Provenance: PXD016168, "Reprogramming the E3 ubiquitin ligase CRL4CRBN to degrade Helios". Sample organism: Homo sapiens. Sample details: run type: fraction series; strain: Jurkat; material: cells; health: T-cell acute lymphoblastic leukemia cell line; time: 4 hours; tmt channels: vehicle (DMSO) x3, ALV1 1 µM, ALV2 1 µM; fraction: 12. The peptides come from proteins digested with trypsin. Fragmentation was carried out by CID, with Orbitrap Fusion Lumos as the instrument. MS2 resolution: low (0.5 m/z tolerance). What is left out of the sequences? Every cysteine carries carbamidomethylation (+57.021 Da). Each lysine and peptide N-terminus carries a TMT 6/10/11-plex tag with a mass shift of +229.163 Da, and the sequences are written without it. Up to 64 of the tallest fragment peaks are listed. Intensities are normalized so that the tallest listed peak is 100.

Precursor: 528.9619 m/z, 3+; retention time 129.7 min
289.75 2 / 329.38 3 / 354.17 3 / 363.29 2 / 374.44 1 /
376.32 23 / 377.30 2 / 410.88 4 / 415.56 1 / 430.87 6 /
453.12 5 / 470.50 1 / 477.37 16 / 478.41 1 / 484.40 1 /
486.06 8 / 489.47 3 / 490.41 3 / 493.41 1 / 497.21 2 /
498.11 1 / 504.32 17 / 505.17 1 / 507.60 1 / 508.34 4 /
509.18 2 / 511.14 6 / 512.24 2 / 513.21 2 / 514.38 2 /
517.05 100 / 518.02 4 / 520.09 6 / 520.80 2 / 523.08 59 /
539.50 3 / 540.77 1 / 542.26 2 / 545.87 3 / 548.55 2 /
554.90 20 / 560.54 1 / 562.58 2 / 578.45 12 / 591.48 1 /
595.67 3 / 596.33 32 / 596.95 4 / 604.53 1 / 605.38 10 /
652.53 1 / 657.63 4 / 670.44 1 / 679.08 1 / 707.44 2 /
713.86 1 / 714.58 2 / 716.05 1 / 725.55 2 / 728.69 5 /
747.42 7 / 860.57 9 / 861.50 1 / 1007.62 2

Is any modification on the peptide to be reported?
No.

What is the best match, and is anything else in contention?
DCIELFTTK
Assignment confidence: 99%
Next best: nothing close

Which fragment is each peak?
523.08 precursor-H2O 3+
596.33 b8-H2O 2+
376.32 y1
554.90 b7 2+
504.32 b6 2+
477.37 y2
578.45 y3
605.38 b8 2+
860.57 b5
747.42 b4
430.87 b5 2+
410.88 y5-H2O 2+
545.87 b7-H2O 2+
725.55 y4
363.29 y4 2+
377.30 y1 13C
289.75 y3 2+
861.50 b5 13C
478.41 y2 13C

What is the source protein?
Ubiquitin carboxyl-terminal hydrolase 15 (USP15, Q9Y4E8), residues 790 to 798.

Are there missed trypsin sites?
No.

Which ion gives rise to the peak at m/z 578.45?
It is y3 at m/z 578.45: the last 3 residues (TTK), charge 1+.